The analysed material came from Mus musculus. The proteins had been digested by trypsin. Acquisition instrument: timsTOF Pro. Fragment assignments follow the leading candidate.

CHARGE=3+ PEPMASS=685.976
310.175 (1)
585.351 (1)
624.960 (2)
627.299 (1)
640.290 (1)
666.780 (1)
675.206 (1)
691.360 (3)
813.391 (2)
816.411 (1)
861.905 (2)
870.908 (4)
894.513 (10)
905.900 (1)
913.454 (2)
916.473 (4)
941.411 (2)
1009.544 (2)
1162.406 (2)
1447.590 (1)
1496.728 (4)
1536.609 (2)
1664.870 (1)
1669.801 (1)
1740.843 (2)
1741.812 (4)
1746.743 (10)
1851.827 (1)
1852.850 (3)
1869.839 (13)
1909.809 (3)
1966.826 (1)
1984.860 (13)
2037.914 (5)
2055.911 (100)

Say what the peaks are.
310.18,y2
894.51,y7
1009.54,y8
691.36,y11++
1496.73,y12
813.39,y13++
870.91,y14++
1869.84,y15
1984.86,y16
675.21,b6
1162.41,b10
1536.61,b13
1746.74,b15
1909.81,b16
861.91,y14-H2O++
1851.83,y15-H2O
1852.85,y15-NH3
2055.91,prec

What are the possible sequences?
ADEDEDKEDDFRAPLYK
Confidence in the match: 99%